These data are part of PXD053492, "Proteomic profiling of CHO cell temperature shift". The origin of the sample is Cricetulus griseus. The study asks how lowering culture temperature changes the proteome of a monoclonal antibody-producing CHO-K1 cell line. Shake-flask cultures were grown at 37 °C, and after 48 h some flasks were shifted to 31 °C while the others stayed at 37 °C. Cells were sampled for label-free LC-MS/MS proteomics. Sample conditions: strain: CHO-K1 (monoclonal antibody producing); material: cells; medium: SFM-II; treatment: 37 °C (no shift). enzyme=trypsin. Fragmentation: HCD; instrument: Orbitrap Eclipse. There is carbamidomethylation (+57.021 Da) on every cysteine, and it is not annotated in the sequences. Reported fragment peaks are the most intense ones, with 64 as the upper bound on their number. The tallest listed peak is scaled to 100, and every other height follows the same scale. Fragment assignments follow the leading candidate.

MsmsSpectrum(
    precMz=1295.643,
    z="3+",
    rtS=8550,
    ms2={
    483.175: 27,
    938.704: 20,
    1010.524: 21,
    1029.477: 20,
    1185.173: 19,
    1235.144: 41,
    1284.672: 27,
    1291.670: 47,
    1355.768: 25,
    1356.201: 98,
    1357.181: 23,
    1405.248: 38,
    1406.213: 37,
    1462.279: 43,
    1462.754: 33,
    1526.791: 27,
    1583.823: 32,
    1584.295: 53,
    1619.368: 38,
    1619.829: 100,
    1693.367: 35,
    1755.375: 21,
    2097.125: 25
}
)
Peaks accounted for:
y21^2+	1235.144
y22^2+ +L	1291.670
y23^2+ +E	1356.201
y25^2+ +LV	1462.279
y26^2+ +E	1526.791
y27^2+ +D	1584.295
y28^2+ +A	1619.829
y29^2+ +F	1693.367
b5-NH3	483.175
Proposed peptides:
#1 GVDNNFADELVELSTALEHQ[Deamidated]EYITFLEDLKGFVK [tentative]